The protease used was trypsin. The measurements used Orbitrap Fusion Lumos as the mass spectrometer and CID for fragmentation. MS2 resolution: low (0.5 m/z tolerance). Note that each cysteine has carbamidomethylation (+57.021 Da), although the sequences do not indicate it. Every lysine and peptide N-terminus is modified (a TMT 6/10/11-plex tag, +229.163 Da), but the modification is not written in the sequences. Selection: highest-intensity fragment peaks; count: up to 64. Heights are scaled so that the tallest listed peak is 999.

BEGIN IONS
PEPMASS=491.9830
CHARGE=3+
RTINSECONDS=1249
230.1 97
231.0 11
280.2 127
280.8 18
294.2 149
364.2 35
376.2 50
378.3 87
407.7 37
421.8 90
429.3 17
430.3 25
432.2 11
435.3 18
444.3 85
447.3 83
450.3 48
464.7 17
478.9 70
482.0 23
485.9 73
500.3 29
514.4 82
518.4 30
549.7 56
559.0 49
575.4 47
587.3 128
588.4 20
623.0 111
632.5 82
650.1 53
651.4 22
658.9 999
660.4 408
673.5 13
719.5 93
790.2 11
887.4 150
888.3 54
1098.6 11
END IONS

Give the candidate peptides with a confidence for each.
KASGPGAAK (98%)

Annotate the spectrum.
b1++ 294.2
y1+ 376.2
y2-NH3+ 430.3
y8++ 444.3
y2+ 447.3
b5++ 450.3
b6++ 478.9
prec-H2O+++ 485.9
y3-H2O+ 500.3
b7++ 514.4
y3+ 518.4
b8++ 549.7
y4+ 575.4
b1+ 587.3
b1+ iso1 588.4
y8+ 887.4
y8+ iso1 888.3
b8+ 1098.6

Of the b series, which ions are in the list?
b1, b5, b6, b7 and b8.